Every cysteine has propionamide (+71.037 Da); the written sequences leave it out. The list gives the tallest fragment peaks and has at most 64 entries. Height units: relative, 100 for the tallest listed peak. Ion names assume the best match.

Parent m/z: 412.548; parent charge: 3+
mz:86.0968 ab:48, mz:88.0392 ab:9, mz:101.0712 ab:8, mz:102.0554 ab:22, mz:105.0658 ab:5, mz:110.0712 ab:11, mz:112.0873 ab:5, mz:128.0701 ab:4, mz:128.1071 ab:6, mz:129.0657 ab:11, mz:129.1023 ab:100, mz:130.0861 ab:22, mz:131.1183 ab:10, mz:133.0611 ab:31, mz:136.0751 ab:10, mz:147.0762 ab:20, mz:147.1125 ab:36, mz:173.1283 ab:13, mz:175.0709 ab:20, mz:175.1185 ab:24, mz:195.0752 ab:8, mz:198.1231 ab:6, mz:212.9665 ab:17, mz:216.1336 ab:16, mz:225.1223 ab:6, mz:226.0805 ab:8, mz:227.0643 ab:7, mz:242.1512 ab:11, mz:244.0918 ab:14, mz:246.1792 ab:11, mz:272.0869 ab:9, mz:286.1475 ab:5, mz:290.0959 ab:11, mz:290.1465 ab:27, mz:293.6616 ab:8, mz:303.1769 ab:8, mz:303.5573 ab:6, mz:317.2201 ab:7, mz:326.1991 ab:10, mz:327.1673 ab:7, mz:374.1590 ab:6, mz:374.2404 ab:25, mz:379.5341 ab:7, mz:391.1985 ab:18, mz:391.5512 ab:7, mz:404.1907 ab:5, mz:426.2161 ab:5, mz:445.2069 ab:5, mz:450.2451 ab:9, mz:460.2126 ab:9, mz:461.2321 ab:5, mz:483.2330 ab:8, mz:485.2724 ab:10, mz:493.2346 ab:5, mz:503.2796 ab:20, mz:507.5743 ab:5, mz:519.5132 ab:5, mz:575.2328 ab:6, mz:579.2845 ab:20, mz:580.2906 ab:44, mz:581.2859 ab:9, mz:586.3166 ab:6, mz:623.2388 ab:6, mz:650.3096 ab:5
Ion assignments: 147.1125 y1 | 246.1792 y2 | 317.2201 y3 | 374.2404 y4 | 503.2796 y5 | 650.3096 y6 | 216.1336 b2 | 586.3166 b5 | 293.6616 b5(2+) | 460.2126 b8(2+) | 129.1023 y1-H2O | 130.0861 y1-NH3 | 485.2724 y5-H2O | 445.2069 y8-H2O(2+) | 198.1231 b2-H2O | 86.0968 imm(L/I) | 101.0712 imm(Q) | 102.0554 imm(E)
Proposed peptide: SKLQEM(+15.99)EGAVK
Confidence in the match: secure
Modifications: oxidation on M6
Formula: C51H90N14O19S
Calculated monoisotopic mass: 1234.6227 Da
Matched intensity: 42%
Cleavages seen: 7 of 10
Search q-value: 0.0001
Protein match: Myosin-11 (MYH11, A0A3Q1LWN6)
Taxon: Bos taurus

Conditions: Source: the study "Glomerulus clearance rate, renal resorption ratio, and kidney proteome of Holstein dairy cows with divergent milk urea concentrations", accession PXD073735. Biological source: Bos taurus. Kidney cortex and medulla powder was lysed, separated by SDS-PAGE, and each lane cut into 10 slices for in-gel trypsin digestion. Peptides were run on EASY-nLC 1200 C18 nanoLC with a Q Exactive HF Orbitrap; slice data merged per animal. Experimental condition: strain: German Holstein; material: kidney cortex and medulla; medium: total mixed ration, 15% crude protein. The protease used was trypsin. Which instrument? Q Exactive HF.